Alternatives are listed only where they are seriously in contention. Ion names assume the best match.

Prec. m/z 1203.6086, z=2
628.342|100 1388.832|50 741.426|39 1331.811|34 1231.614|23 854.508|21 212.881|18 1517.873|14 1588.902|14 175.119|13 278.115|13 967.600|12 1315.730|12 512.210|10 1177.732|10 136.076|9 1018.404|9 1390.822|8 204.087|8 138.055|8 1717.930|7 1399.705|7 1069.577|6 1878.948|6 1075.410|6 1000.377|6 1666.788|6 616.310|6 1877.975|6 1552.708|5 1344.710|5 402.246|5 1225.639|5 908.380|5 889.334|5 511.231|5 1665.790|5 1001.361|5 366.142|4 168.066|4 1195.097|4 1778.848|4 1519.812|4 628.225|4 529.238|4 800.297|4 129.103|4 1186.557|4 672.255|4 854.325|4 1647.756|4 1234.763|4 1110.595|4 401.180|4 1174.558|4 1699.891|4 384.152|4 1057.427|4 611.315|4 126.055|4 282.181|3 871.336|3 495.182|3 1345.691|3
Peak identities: 628.342 [y5], 1388.832 [y13], 741.426 [y6], 1331.811 [y12], 854.508 [y7], 1517.873 [y14], 1588.902 [y15], 175.119 [y1], 967.600 [y8], 512.210 [b6-NH3], 1177.732 [y10], 1018.404 [b10], 1717.930 [y16], 1075.410 [b11], 1000.377 [b10-H2O], 1666.788 [b17 isotope], 1877.975 [y17], 1552.708 [b16], 402.246 [y3], 889.334 [b9], 511.231 [b6-H2O], 1665.790 [b17], 1001.361 [b10-NH3], 1195.097 [parent-NH3++], 1778.848 [b18], 529.238 [b6], 800.297 [b8-H2O], 1647.756 [b17-H2O], 1234.763 [y11], 401.180 [b5], 384.152 [b5-NH3], 611.315 [y5-NH3], 871.336 [b9-H2O]
ID: AGTGNQC(cam)EAEGPGPLLLLPENIR 99%
Calculated mass: 2405.2009 Da | Mass error: +0.7 ppm | Intensity explained: 68% | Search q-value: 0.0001 | Protein match: Low-density lipoprotein receptor-related protein 2 (lrp2b, A0A8M9Q8X3) | Residues: 4032-4054 | Species: Danio rerio | Precursor neutral mass: 2405.203 Da | Residues the ladder does not order: A1-N5, P14-L15, P19-E20, N21-I22

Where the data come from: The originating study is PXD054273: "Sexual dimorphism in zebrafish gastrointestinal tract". Sample source (organism): Danio rerio. Digestion was done with trypsin. How were the spectra acquired? On Q Exactive HF, using HCD.